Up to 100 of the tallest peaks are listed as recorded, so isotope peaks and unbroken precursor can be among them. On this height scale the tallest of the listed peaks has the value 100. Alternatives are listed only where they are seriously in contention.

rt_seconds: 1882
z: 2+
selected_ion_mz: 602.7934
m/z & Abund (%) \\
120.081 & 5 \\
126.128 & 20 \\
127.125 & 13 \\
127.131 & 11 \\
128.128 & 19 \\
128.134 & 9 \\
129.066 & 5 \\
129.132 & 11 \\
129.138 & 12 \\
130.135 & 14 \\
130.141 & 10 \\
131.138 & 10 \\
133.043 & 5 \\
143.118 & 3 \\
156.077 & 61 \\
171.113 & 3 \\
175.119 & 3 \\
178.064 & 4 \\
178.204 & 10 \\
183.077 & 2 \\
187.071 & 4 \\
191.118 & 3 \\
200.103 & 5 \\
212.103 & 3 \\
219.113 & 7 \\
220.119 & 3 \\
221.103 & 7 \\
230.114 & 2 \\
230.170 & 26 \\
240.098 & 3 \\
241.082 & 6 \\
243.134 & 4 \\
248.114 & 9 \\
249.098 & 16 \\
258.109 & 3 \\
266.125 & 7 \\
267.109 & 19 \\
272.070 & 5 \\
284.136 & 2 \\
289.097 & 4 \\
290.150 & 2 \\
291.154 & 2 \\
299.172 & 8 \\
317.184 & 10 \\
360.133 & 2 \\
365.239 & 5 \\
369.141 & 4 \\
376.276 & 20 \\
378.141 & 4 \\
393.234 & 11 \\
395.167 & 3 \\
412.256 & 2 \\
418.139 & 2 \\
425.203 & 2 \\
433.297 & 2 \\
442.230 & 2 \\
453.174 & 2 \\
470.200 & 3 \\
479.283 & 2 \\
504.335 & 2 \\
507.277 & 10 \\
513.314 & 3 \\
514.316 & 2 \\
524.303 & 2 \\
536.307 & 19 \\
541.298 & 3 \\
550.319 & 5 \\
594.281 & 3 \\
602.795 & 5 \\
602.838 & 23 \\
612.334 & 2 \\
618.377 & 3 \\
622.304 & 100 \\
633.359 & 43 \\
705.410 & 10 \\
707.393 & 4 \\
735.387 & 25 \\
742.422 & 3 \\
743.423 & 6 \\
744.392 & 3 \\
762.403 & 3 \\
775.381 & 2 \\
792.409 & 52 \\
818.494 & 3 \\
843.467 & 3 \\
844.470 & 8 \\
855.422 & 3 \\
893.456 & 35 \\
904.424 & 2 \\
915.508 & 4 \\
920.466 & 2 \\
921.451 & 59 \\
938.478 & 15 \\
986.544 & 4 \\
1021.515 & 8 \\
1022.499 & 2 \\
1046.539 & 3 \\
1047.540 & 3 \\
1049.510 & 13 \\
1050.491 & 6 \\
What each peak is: 156.077 (y1 +H); 284.136 (y2 +Q); 470.200 (y4 +GE); 393.234 (b1 +[+229.1629]-Y); 507.277 (b2 +N); 622.304 (b3 +D); 735.387 (b4 +L); 792.409 (b5 +G); 921.451 (b6 +E); 1049.510 (b7 +Q); 266.125 (y2-H2O); 267.109 (y2-NH3); 395.167 (y3-H2O); 453.174 (y4-NH3); 775.381 (b5-NH3); 904.424 (b6-NH3); 365.239 (a1); 479.283 (a2); 707.393 (a4); 893.456 (a6); 1021.515 (a7); 594.281 (precursor-NH3++); 602.795 (precursor++); 143.118 (int. LG-CO); 171.113 (int. LG); 187.071 (int. GE); 230.114 (int. EQ-CO); 240.098 (int. EQ-H2O); 258.109 (int. EQ); 230.170 (whole tag); 126.128 (tag reporter); 127.125 (tag reporter); 127.131 (tag reporter); 128.128 (tag reporter); 128.134 (tag reporter); 129.132 (tag reporter); 129.138 (tag reporter); 130.135 (tag reporter); 130.141 (tag reporter); 131.138 (tag reporter)
Best match: [+229.1629]-YNDLGEQH
Confidence: confident, 99%
Mods: a TMT 6/10/11-plex tag on the N-terminus
Precursor mass error: -0.0 ppm
Backbone bonds with an ion: 7 of 7
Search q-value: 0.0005
Protein match: Albumin (Alb, P07724)

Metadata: Species: Mus musculus. Recorded for this sample: run type: fraction series; material: liver; genotype: Hlcs floxed; time: 24 h fasted; tmt mix: eGFP-injected control and iCre-injected Hlcs liver knockout; fraction: 4. The digestion used trypsin. Acquired on Orbitrap Fusion Lumos with HCD.